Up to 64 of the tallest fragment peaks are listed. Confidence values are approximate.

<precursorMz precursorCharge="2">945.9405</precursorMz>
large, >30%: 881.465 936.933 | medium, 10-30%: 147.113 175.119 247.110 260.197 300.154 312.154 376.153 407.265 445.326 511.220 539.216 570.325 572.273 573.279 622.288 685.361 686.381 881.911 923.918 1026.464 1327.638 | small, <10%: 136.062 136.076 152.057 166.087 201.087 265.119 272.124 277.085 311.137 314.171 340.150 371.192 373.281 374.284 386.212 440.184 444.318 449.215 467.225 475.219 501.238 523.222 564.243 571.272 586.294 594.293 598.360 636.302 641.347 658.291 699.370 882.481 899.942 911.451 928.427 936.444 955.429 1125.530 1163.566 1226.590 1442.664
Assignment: EYRDTTVAGAVTQ(deam)C(cam)YR
Assignment confidence: 95%
Close rivals: -
Calculated mass: 1889.8578 Da
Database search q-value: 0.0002
Organism: Caenorhabditis elegans
Precursor neutral mass: 1889.866 Da
Residues the ladder does not order: E1-R3, G9-V11, T12-Y15
Assignments:
* 136.08 = imm. Y
* 175.12 = y1
* 265.12 = a2
* 449.22 = b3
* 564.24 = b4
* 573.28 = b11-18(2+)
* 936.44 = b8
* 936.93 = parent-18(2+)
* 955.43 = y8
* 1026.46 = y9
* 1125.53 = y10
* 1163.57 = b11
* 1226.59 = y11
* 1327.64 = y12
* 1442.66 = y13

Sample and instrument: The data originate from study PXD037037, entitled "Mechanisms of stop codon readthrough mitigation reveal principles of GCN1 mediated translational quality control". The study covers Caenorhabditis elegans and Homo sapiens. Proteolytic enzyme: trypsin. Mass spectrometer: Q Exactive HF. Fragmentation method: HCD.